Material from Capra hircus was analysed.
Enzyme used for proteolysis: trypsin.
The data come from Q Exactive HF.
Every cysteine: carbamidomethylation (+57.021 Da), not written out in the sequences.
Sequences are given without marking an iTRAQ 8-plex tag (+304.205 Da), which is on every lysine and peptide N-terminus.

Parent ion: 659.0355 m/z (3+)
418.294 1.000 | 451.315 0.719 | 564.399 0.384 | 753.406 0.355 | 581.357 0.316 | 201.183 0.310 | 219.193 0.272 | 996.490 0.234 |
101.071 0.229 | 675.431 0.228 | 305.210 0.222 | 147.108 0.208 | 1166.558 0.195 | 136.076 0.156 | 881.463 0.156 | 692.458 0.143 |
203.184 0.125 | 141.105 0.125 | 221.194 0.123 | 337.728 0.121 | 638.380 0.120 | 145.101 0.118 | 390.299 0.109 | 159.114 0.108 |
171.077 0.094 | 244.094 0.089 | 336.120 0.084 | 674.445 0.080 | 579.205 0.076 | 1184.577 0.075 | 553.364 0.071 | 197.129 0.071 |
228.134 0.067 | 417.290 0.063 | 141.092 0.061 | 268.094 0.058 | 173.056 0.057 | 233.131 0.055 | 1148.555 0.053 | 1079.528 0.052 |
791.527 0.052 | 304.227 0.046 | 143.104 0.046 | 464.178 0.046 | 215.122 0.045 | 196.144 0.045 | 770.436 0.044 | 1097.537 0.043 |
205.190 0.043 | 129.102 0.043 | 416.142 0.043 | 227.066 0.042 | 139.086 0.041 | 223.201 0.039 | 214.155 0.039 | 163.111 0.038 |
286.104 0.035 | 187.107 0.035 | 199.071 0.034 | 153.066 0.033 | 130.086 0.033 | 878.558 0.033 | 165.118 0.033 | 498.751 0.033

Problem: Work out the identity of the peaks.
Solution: 451.32 -> y1; 564.40 -> y2; 692.46 -> y3; 791.53 -> y4; 878.56 -> y5; 418.29 -> b1; 581.36 -> b2; 638.38 -> b3; 753.41 -> b4; 881.46 -> b5; 996.49 -> b6; 1097.54 -> b7; 1184.58 -> b8; 674.45 -> y3-H2O; 675.43 -> y3-NH3; 1079.53 -> b7-H2O; 1166.56 -> b8-H2O; 390.30 -> a1; 553.36 -> a2; 173.06 -> int. GN(+0.98); 187.11 -> int. SV; 228.13 -> int. VQ; 244.09 -> int. N(+0.98)Q; 336.12 -> int. YGN(+0.98); 416.14 -> int. GN(+0.98)QD; 464.18 -> int. YGN(+0.98)Q; 101.07 -> immonium Q; 136.08 -> immonium Y; 305.21 -> tag ion

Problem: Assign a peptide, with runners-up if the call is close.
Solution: IYGN(+0.98)QDTSVQLK (confidence 99%)

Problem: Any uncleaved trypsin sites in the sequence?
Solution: It has none.

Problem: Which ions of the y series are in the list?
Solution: y1, y2, y3, y4 and y5.

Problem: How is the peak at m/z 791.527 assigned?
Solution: At m/z 791.527 the ion is y4, which denotes the last 4 residues (VQLK), charge 1+.